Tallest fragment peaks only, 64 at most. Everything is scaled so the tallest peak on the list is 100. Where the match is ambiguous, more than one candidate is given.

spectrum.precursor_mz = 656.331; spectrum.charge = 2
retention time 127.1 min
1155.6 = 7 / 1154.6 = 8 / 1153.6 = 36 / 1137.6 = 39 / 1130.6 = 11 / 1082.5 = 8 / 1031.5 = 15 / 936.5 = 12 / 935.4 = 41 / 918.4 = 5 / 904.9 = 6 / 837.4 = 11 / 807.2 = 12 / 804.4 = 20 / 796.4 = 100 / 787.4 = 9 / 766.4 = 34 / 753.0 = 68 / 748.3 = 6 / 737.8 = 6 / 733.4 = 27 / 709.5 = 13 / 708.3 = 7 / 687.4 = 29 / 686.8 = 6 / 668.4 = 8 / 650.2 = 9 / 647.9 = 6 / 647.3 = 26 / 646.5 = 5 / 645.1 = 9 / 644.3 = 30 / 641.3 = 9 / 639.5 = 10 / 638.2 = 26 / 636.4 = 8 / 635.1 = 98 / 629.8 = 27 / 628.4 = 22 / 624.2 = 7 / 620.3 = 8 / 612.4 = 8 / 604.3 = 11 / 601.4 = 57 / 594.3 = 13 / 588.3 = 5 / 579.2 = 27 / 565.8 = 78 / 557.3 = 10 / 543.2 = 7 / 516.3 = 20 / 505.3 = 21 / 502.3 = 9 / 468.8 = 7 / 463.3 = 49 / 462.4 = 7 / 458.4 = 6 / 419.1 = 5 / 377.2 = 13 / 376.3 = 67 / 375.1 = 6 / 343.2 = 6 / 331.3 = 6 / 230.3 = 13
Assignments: 377.2 (y3 or b1), 505.3 (b3), 579.2 (y5), 604.3 (b4), 647.3 (p-H2O^2), 708.3 (y6), 733.4 (b5), 804.4 (b6), 807.2 (y7), 935.4 (y9), 936.5 (y9 iso1), 1137.6 (b9)
Match: (+229.16)-FGAVEAMSDR (confidence 90%)
Chemical formula: C53[13C]4H91N14[15N]O18S
Explained intensity: 20%
Cleavages seen: 6 of 9
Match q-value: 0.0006
Precursor neutral mass: 1310.647 Da

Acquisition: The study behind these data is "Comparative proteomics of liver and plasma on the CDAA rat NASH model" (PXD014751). Sample species: Rattus norvegicus. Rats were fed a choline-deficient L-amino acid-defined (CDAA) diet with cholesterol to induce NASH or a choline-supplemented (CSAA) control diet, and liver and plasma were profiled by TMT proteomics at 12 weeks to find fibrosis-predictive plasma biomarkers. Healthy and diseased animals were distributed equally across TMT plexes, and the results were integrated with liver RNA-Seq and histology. For digestion, trypsin was used. Setup: Orbitrap Fusion Lumos, CID. MS2 resolution: low (0.5 m/z tolerance).